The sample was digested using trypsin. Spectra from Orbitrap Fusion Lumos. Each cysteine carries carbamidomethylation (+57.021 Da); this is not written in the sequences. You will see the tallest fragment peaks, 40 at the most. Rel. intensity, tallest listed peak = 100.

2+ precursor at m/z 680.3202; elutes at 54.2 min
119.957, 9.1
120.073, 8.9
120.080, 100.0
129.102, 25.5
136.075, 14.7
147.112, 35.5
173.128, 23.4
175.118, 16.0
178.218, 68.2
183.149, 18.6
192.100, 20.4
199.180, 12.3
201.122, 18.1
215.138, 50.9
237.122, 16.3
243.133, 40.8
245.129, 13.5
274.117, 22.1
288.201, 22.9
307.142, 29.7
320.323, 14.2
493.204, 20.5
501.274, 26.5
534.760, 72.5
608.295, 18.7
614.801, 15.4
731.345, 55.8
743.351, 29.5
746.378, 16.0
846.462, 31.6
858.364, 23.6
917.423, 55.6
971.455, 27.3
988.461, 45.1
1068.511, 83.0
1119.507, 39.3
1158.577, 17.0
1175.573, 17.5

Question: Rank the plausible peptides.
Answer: GSFPLDHLGECK (prob. 0.99)

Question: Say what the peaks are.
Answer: 120.080 = imm. F, 129.102 = y1-H2O+, 147.112 = y1+, 274.117 = b3-H2O+, 307.142 = y2+, 493.204 = y4+, 534.760 = y9++, 608.295 = y10++, 743.351 = y6+, 858.364 = y7+, 971.455 = y8+, 1068.511 = y9+

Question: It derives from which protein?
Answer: Cytochrome c oxidase assembly protein COX19 (COX19, Q49B96), residues 20 to 31.

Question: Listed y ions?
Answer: y1, y2, y4, y6, y7, y8, y9 and y10.

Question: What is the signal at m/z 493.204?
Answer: m/z 493.204 is y4+: the last 4 residues (GECK), charge 1+.